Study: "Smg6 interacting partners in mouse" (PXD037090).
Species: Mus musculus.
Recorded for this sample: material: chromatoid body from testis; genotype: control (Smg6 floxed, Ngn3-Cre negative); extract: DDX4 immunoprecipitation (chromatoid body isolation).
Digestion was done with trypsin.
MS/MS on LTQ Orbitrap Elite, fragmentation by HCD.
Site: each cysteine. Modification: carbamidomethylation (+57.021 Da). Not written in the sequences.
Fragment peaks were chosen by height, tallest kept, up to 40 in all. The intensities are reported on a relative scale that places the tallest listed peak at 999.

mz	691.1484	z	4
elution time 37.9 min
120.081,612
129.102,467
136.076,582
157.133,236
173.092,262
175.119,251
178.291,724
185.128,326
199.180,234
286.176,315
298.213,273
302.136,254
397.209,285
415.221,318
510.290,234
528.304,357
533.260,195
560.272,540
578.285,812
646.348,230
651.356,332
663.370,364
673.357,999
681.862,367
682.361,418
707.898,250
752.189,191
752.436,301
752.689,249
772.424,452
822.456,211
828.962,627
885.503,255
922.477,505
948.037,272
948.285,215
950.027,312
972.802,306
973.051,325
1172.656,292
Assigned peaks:
157.13 a2
175.12 y1
185.13 b2
298.21 b3
681.86 y14(2+)
682.36 y14(2+)+i
922.48 y8
First choice: LALVQLLHLAVDLGGAALAPHLDDAVR
ID confidence: 60%